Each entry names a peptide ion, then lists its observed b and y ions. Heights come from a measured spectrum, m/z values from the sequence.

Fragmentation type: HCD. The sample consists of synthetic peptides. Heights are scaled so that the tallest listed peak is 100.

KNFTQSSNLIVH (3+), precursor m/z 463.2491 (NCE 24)
156.077	92 "y1"
241.160	12 "y4 2+"
243.145	6 "b2"
246.134	3 "b4 2+"
255.145	84 "y2"
298.182	8 "y5 2+"
310.164	16 "b5 2+"
341.698	10 "y6 2+"
353.680	14 "b6 2+"
368.229	89 "y3"
385.214	8 "y7 2+"
390.214	21 "b3"
449.243	3 "y8 2+"
454.217	8 "b8 2+"
481.313	69 "y4"
491.261	43 "b4"
499.767	3 "y9 2+"
510.759	14 "b9 2+"
595.356	100 "y5"
619.320	50 "b5"
682.388	47 "y6"
706.352	24 "b6"
769.420	61 "y7"
793.384	11 "b7"
907.427	20 "b8"
1020.511	3 "b9"

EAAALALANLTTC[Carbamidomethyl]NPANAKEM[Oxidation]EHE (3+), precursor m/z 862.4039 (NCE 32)
201.087	47 "b2"
272.124	82 "b3"
285.119	43 "y2"
343.161	70 "b4"
456.245	50 "b5"
527.282	47 "b6"
586.256	12 "y10 2+"
640.366	13 "b7"
690.240	22 "y5"
773.817	25 "y13 2+"
818.335	27 "y6"
824.341	42 "y14 2+"
880.883	39 "y15 2+"
889.372	27 "y7"
937.904	50 "y16 2+"
973.423	75 "y17 2+"
1003.415	23 "y8"
1029.965	44 "y18 2+"
1065.483	60 "y19 2+"
1122.025	26 "y20 2+"
1171.505	100 "y10"
1285.548	24 "y11"
1546.626	12 "y13"

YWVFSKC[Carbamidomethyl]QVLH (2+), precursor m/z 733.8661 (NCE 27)
156.077	79 "y1"
269.161	26 "y2"
350.150	100 "b2"
368.229	4 "y3"
392.710	1 "y6 2+"
436.226	3 "y7 2+"
449.218	28 "b3"
496.288	1 "y4"
509.761	8 "y8 2+"
550.255	4 "b8 2+"
559.295	42 "y9 2+"
596.287	4 "b4"
599.789	4 "b9 2+"
652.334	26 "y10 2+"
656.318	14 "y5"
656.331	14 "b10 2+"
683.319	2 "b5"
784.413	12 "y6"
811.414	1 "b6"
871.445	38 "y7"
971.444	3 "b7"
1018.514	67 "y8"
1099.503	6 "b8"
1117.582	47 "y9"
1198.571	15 "b9"
1311.655	26 "b10"

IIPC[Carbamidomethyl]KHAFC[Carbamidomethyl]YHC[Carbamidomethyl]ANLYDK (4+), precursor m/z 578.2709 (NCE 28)
147.113	3 "y1"
227.175	6 "b2"
262.140	2 "y2"
425.203	1 "y3"
442.203	1 "y7 2+"
510.732	1 "y8 2+"
592.264	1 "y9 2+"
609.608	1 "y14 3+"
652.330	1 "y5"
662.952	4 "y15 3+"
695.303	100 "y16 3+"
723.367	1 "y6"
732.997	2 "y17 3+"
745.813	2 "y11 2+"
781.332	3 "y12 2+"
849.861	6 "y13 2+"
883.398	2 "y7"
913.909	4 "y14 2+"
943.437	1 "b15 2+"
993.924	2 "y15 2+"
1020.457	1 "y8"
1183.520	1 "y9"

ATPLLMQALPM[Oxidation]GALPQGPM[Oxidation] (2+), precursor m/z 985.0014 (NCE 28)
166.053	2 "y1"
263.106	26 "y2"
270.145	1 "b3"
320.127	31 "y3"
383.229	3 "b4"
448.186	2 "y4"
496.313	5 "b5"
545.239	100 "y5"
627.353	4 "b6"
658.323	11 "y6"
755.412	5 "b7"
786.381	2 "y8"
826.449	17 "b8"
933.417	1 "y9"
939.533	26 "b9"
1030.470	47 "y10"
1143.554	3 "y11"
1183.621	1 "b11"
1214.591	1 "y12"
1240.643	1 "b12"
1311.680	4 "b13"
1342.649	1 "y13"
1424.764	7 "b14"
1649.875	1 "b16"
1706.897	1 "b17"

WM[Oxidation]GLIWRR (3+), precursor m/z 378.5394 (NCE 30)
166.114	1 "y2 2+"
175.119	52 "y1"
259.153	8 "y3 2+"
315.695	19 "y4 2+"
331.220	4 "y2"
334.122	2 "b2"
372.237	15 "y5 2+"
391.143	1 "b3"
400.748	100 "y6 2+"
474.266	73 "y7 2+"
517.299	11 "y3"
630.383	6 "y4"
800.489	1 "y6"

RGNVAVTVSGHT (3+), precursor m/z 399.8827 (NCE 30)
120.066	100 "y1"
129.066	7 "y2 2+"
249.643	12 "b5 2+"
257.124	23 "y2"
314.146	21 "y3"
328.173	32 "b3"
349.701	12 "b7 2+"
401.178	39 "y4"
427.241	84 "b4"
498.278	98 "b5"
500.246	16 "y5"
597.347	22 "b6"
601.294	35 "y6"
700.362	14 "y7"

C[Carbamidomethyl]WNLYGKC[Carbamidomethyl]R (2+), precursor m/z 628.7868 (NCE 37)
175.119	40 "y1"
335.150	15 "y2"
347.117	38 "b2"
461.160	46 "b3"
463.245	6 "y3"
520.266	54 "y4"
574.244	5 "b4"
683.329	90 "y5"
796.413	47 "y6"
910.456	100 "y7"
1096.536	9 "y8"

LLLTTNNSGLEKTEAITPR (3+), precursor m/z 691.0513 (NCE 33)
175.119	55 "y1"
227.175	100 "b2"
272.172	14 "y2"
340.259	11 "b3"
373.219	22 "y3"
458.267	4 "y8 2+"
486.303	7 "y4"
557.341	21 "y5"
607.841	5 "y11 2+"
651.357	9 "y12 2+"
686.383	10 "y6"
708.378	17 "y13 2+"
765.400	26 "y14 2+"
787.431	25 "y7"
815.923	40 "y15 2+"
866.447	66 "y16 2+"
922.989	53 "y17 2+"
1044.568	17 "y9"
1214.674	14 "y11"
1301.706	8 "y12"
1415.749	8 "y13"
1529.792	5 "y14"

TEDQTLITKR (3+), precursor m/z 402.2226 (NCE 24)
175.119	4 "y1"
202.634	1 "y3 2+"
231.098	18 "b2"
259.176	4 "y4 2+"
303.214	3 "y2"
315.719	2 "y5 2+"
346.124	2 "b3"
366.242	6 "y6 2+"
404.262	22 "y3"
430.272	9 "y7 2+"
474.183	2 "b4"
487.785	100 "y8 2+"
517.346	28 "y4"
552.306	42 "y9 2+"
575.231	4 "b5"
630.430	12 "y5"
688.315	2 "b6"
731.477	17 "y6"
859.536	1 "y7"

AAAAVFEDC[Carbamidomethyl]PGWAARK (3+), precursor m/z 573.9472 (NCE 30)
143.081	43 "b2"
147.113	2 "y1"
214.119	43 "b3"
285.156	24 "b4"
303.214	3 "y2"
374.251	5 "y3"
384.224	7 "b5"
393.224	6 "y7 2+"
445.288	14 "y4"
473.240	16 "y8 2+"
530.753	10 "y9 2+"
595.275	26 "y10 2+"
631.367	3 "y5"
668.809	100 "y11 2+"
688.389	7 "y6"
718.343	46 "y12 2+"
753.862	31 "y13 2+"
785.442	43 "y7"
789.380	33 "y14 2+"
824.899	4 "y15 2+"
945.472	15 "y8"
1060.499	14 "y9"
1189.542	9 "y10"
1336.610	5 "y11"

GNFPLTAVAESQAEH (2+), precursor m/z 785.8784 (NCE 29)
156.077	42 "y1"
172.072	76 "b2"
285.119	14 "y2"
319.140	34 "b3"
356.156	24 "y3"
416.193	14 "b4"
484.215	7 "y4"
521.744	2 "y10 2+"
529.277	5 "b5"
571.247	43 "y5"
578.286	2 "y11 2+"
626.812	80 "y12 2+"
630.325	7 "b6"
771.327	100 "y7"
800.430	5 "b8"
870.395	71 "y8"
941.432	64 "y9"
1000.510	3 "b10"
1042.480	87 "y10"
1155.564	30 "y11"
1252.617	77 "y12"

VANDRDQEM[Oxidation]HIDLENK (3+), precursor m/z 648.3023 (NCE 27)
147.113	19 "y1"
171.113	13 "b2"
261.156	61 "y2"
390.198	3 "y3"
400.183	6 "b4"
400.188	6 "b7 2+"
434.730	16 "y7 2+"
464.710	7 "b8 2+"
503.282	18 "y4"
508.247	21 "y8 2+"
538.227	5 "b9 2+"
556.284	2 "b5"
572.769	4 "y9 2+"
606.757	49 "b10 2+"
618.309	40 "y5"
636.798	15 "y10 2+"
663.299	36 "b11 2+"
671.311	26 "b6"
720.812	52 "b12 2+"
731.393	27 "y6"
772.362	9 "y12 2+"
777.354	24 "b13 2+"
799.369	5 "b7"
829.876	5 "y13 2+"
841.876	100 "b14 2+"
868.452	16 "y7"
886.897	31 "y14 2+"
898.897	29 "b15 2+"
922.416	22 "y15 2+"
928.412	25 "b8"
1015.488	2 "y8"
1075.447	12 "b9"
1212.506	2 "b10"